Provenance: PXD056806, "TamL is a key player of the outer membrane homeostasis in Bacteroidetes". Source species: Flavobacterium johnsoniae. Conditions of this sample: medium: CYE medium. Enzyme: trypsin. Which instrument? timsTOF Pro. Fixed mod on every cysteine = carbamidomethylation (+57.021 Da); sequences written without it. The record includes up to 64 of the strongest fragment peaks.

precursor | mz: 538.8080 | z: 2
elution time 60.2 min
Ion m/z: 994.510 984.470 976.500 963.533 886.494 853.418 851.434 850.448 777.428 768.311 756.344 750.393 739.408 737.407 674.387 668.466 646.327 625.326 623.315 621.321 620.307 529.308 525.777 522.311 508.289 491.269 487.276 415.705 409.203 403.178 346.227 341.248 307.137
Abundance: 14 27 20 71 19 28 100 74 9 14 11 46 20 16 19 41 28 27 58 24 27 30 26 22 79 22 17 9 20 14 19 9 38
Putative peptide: ILNIDYGIR (98%)
Elemental formula: C49H81N13O14; Calculated monoisotopic mass: 1075.6026 Da; Intensity explained: 30%; Bond coverage: 4 of 8; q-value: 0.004; Observed mass: 1075.601 Da
Ions assigned: y4-NH3 = 491.27; y4 = 508.29; y5 = 623.32; y7 = 850.45; y8 = 963.53